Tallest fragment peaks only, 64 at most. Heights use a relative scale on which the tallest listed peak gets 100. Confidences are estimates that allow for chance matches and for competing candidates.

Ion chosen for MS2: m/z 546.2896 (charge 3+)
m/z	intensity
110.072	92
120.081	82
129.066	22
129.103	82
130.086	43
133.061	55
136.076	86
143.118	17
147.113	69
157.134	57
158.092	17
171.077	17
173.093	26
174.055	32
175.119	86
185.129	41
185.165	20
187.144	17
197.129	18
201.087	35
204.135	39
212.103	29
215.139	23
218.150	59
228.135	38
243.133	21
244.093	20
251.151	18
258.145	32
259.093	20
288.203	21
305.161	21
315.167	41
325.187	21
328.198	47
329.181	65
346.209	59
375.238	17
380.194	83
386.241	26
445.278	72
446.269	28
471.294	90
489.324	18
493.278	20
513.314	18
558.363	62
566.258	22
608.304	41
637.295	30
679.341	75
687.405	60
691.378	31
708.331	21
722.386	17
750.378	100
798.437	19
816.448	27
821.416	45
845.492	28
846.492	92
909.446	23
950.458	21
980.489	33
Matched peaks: y1 147.113, y2 218.150, y3 346.209, y4 445.278, y5 558.363, y6 687.405, y7 816.448, b2 243.133, b3 380.194, b4 493.278, b5 608.304, b6 679.341, b7 750.378, b8 821.416, b9 950.458, y1-H2O 129.103, y1-NH3 130.086, y3-H2O 328.198, y3-NH3 329.181, y7-H2O 798.437, a2 215.139, a7 722.386, int AE-CO 173.093, int AE 201.087, int VQ 228.135, int HI 251.151, int EE 259.093, immonium H 110.072
Candidate peptides:
  LEHIDAAAEELVQAK | 99%
Theoretical neutral mass: 1635.8468 Da
Matched intensity: 51%
Bonds covered: 13 of 14
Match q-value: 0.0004
Organism: Spodoptera frugiperda
Neutral mass: 1635.847 Da
Order taken from the database: L1-E2

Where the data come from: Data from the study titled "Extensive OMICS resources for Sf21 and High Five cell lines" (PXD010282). The study's record names Spodoptera frugiperda and Trichoplusia ni. Digestion was done with trypsin. These are deconvoluted peaks, so an ion of higher charge, the precursor included, can appear at its 1+ m/z.